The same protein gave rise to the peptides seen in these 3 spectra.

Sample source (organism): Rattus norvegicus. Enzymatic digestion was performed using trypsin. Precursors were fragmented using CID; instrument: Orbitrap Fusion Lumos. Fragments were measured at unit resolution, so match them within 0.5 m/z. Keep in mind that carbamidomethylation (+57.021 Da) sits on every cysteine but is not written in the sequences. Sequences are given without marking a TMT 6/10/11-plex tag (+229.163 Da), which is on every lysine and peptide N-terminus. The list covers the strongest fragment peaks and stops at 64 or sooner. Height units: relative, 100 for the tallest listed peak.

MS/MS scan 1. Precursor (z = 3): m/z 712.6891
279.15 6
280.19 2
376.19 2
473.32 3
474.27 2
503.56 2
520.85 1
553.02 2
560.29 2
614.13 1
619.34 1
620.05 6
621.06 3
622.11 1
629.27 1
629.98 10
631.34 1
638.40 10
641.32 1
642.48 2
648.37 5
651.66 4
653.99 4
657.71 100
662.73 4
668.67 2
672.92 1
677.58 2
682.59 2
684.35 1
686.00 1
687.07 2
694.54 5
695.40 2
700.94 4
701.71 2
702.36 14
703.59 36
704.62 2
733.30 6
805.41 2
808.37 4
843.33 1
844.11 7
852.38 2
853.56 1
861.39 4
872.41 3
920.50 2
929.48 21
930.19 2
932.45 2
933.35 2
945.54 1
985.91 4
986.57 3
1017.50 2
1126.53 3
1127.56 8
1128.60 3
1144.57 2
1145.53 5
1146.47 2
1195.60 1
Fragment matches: b16²⁺ = 929.48; b11²⁺ = 702.36; b10²⁺ = 638.40; b14²⁺ = 844.11; y2 = 279.15; y7 = 733.30; b17²⁺ = 985.91; y8 = 861.39; b15²⁺ = 872.41; y9 = 1017.50; b9²⁺ = 560.29
What it could be: {"DGM(+15.99)SAEGLLRQPDAGNIF": "99%"}

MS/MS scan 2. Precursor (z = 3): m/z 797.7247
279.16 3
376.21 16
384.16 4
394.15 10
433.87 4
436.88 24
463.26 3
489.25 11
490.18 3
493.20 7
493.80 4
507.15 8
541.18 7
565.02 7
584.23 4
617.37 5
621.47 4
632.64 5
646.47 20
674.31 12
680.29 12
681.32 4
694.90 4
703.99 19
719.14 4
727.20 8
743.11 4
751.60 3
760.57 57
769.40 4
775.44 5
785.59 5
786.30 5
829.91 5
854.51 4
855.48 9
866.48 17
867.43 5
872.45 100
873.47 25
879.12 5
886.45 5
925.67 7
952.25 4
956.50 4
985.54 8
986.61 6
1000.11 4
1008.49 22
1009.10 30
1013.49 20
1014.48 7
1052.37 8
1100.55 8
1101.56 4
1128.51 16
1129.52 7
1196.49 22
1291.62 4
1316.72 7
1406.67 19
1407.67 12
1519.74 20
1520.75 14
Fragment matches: y8 = 872.45; b11²⁺ = 760.57; y8+i = 873.47; y8²⁺ = 436.88; b16²⁺ = 1008.49; b11 = 1519.74; b7 = 1013.49; b9²⁺ = 646.47; b10²⁺ = 703.99; b10 = 1406.67; b6 = 866.48; y3 = 376.21; b8 = 1128.51; b11+i = 1520.75; y6 = 674.31; b4 = 680.29; b10+i = 1407.67; y4 = 489.25; y8-NH3 = 855.48; y9 = 985.54; b17²⁺ = 1052.37; y9²⁺ = 493.20; b7+i = 1014.48; b8+i = 1129.52; y9+i = 986.61; y7 = 775.44; b6+i = 867.43; y5 = 617.37; y17²⁺ = 956.50; b10-H2O²⁺ = 694.90; y8-H2O = 854.51; b9 = 1291.62; b4+i = 681.32; y4+i = 490.18
What it could be: {"SYTVDAFDYDLPTGQISNR": "99%"}

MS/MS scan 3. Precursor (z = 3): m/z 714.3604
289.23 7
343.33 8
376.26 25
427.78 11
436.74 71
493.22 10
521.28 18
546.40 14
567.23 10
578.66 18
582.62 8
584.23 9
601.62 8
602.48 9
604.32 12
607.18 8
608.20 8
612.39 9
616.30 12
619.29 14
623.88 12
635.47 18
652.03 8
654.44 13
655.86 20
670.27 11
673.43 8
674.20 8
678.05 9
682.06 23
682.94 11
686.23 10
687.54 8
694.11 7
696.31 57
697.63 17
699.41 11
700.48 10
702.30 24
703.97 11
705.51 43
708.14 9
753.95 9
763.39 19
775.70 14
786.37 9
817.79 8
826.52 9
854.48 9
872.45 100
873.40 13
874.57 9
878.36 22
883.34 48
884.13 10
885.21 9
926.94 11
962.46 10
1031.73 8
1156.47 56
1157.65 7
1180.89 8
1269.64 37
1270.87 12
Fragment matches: y8 = 872.45; y8²⁺ = 436.74; b8 = 1156.47; b14²⁺ = 883.34; b9 = 1269.64; y3 = 376.26; b6 = 878.36; b5 or y13²⁺ = 763.39; b8²⁺ = 578.66; b9²⁺ = 635.47; y8+i = 873.40; b4 = 616.30; b15²⁺ = 926.94; y8-H2O²⁺ = 427.78; y9²⁺ = 493.22; y8-H2O = 854.48; b12-H2O²⁺ = 753.95; b13-H2O²⁺ = 817.79; y2 = 289.23; b8+i = 1157.65
What it could be: {"TVDAFDYDLPTGQISNR": "99%"}

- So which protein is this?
  Regucalcin (Rgn, Q03336).

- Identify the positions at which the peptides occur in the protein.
  SYTVDAFDYDLPTGQISNR (172-190), TVDAFDYDLPTGQISNR (174-190), DGMSAEGLLRQPDAGNIF (265-282).

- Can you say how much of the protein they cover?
  Residue count: 37 covered of 299 total (12%).